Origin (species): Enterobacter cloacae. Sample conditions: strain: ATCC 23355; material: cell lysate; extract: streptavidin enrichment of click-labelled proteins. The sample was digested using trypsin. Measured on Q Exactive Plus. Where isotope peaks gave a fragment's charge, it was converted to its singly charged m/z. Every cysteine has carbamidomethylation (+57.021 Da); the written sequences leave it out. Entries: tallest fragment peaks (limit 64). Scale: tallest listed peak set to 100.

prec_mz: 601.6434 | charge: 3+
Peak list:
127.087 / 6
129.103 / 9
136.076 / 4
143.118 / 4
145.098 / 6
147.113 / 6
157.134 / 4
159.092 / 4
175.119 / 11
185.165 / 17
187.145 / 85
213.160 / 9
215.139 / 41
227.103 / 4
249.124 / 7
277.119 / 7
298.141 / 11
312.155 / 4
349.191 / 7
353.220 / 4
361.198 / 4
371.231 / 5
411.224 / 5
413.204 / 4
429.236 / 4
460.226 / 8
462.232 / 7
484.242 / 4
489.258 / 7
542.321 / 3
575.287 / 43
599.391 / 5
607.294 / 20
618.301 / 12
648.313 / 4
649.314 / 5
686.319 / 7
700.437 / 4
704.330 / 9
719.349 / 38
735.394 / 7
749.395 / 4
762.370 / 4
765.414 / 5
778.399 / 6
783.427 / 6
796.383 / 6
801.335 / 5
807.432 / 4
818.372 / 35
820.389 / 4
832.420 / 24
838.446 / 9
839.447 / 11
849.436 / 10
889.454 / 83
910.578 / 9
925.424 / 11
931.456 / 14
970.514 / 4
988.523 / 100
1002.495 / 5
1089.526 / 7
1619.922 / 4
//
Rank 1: IVDTLTASAINEPEAMK - firm, 99%
Modifications: none | Calculated monoisotopic mass: 1801.9132 Da | Precursor mass error: -2.7 ppm | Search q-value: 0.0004 | Neutral mass: 1801.908 Da | Stretches of unproven order: I1-V2, D3-T4, T6-A7, P13-E14, A15-M16
Assigned peaks:
129.103: y1-18
147.113: y1
185.165: a2
213.160: b2
298.141: PEA internal
349.191: y3
411.224: b4-18
429.236: b4
460.226: y4-18
542.321: b5
575.287: y5
686.319: y6-18
704.330: y6
783.427: b8-18
818.372: y7
931.456: y8
1002.495: y9
1089.526: y10